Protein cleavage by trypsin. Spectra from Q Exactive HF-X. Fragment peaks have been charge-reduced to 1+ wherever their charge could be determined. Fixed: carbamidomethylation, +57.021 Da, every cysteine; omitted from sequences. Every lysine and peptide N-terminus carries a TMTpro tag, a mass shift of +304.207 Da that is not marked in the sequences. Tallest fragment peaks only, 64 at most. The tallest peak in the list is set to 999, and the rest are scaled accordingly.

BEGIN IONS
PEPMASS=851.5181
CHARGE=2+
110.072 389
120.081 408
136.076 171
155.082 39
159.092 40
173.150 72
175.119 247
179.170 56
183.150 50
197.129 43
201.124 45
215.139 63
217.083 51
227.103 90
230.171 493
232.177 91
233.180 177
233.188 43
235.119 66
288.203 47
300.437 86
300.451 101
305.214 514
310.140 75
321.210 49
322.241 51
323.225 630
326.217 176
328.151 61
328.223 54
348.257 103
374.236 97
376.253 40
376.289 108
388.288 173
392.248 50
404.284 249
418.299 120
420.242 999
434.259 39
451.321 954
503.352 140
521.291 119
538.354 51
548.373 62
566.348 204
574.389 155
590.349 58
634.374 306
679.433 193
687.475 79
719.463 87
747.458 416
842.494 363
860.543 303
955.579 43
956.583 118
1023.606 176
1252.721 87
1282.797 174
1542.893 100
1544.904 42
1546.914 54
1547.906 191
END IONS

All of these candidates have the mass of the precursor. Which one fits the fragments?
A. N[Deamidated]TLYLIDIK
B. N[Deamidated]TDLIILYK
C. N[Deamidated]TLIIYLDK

The answer is N[Deamidated]TLIIYLDK, option C.

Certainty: almost certain
What each peak is: 136.076 imm. Y; 197.129 internal-TL-H2O; 215.139 internal-TL; 305.214 intact tag; 328.223 internal-TLI; 392.248 a1; 420.242 b1; 451.321 y1; 521.291 b2; 566.348 y2; 634.374 b3; 679.433 y3; 719.463 a4; 747.458 b4; 842.494 y4; 860.543 b5; 955.579 y5; 1023.606 b6; 1282.797 y8